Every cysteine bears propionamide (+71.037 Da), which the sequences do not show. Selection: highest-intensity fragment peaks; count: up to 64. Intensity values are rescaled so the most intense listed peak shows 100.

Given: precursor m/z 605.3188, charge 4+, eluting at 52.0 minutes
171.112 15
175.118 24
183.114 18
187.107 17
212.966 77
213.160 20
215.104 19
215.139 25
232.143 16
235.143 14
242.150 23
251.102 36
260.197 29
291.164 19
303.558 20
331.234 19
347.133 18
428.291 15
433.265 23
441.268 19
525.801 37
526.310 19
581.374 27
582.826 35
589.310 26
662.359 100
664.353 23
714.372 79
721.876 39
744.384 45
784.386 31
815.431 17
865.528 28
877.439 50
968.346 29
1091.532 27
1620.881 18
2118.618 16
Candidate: KSQIQEYVDYNGGAGVQHIALK
Posterior probability: 90%
Mods: none | Intensity explained: 37% | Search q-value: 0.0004 | Source protein: 4-hydroxyphenylpyruvate dioxygenase (HPD, Q5EA20) | Organism: Bos taurus | Precursor neutral mass: 2417.246 Da | Order not shown by the fragments: K1-E6, G12-A14, G15-Q17, H18-I19, L21-K22
Annotated peaks:
714.372 b(6)
877.439 b(7)
721.876 y(14)(2+)
525.801 y(11)(2+)
582.826 y(12)(2+)
260.197 y(2)
865.528 y(8)
581.374 y(5)
1091.532 b(9)
433.265 y(8)(2+)
664.353 y(13)(2+)
331.234 y(3)

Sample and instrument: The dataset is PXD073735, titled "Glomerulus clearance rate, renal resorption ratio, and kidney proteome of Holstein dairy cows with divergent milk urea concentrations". The sample is from Bos taurus. The sample: strain: German Holstein; material: kidney cortex and medulla; medium: total mixed ration, 15% crude protein. The proteins underwent trypsin digestion. Recorded on Q Exactive HF.